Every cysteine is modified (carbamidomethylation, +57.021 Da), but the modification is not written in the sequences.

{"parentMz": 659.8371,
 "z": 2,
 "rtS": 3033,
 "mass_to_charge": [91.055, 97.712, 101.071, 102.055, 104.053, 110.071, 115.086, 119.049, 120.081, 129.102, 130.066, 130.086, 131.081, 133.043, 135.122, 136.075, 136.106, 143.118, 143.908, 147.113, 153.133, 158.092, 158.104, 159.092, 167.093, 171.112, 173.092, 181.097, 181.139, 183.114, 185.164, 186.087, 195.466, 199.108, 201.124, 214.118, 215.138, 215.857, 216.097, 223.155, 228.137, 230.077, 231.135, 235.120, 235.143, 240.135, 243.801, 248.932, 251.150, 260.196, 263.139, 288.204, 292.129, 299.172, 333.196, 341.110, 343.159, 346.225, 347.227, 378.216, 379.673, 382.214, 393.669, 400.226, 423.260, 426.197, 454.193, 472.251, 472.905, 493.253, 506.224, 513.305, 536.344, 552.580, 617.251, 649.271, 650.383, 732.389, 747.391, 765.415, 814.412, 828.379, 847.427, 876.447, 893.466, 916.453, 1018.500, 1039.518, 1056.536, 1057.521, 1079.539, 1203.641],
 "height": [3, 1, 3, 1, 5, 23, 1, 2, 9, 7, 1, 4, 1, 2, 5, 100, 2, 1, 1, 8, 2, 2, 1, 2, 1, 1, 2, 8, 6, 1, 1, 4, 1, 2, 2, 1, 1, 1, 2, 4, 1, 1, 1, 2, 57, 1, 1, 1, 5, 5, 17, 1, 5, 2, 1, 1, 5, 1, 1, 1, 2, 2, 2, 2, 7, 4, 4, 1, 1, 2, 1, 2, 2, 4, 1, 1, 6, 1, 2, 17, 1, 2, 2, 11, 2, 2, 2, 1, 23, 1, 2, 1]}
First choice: YVYQN(deam)NIYLK
Confidence in the match: good, 95%
Also possible: none close
Modified residues: deamidation on N5 | Calculated monoisotopic mass: 1317.6605 Da | Precursor error: -0.6 ppm | Share of listed intensity explained: 63% | Bond coverage: 8 of 9 | From protein: Prolyl endopeptidase FAP (FAP, Q12884) | Protein positions: 164-173 | Protein's organism: Homo sapiens | Observed mass: 1317.660 Da | Residues whose order the peaks leave open: Y1-V2
Assignments: 101.071 (immonium Q), 129.102 (y1-H2O), 130.086 (y1-NH3), 136.075 (immonium Y), 147.113 (y1), 230.077 (internal-N(deam)N), 235.143 (a2), 260.196 (y2), 263.139 (b2), 292.129 (internal-YQ), 343.159 (internal-N(deam)NI), 423.260 (y3), 426.197 (b3), 506.224 (internal-VYQN(deam)), 536.344 (y4), 650.383 (y5), 765.415 (y6), 876.447 (y7-NH3), 893.466 (y7), 1056.536 (y8)

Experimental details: The origin of the sample is Homo sapiens. Sample conditions: strain: HCA2-hTert; material: primary fibroblasts; genotype: ATG7 knockout; treatment: heavy SILAC labeling (13C6 Arg, 13C6 Lys); time: 4 days of labeling; medium: SILAC MEM with 15% dialyzed FBS; setting: confluent quiescent culture. Acquired with HCD fragmentation.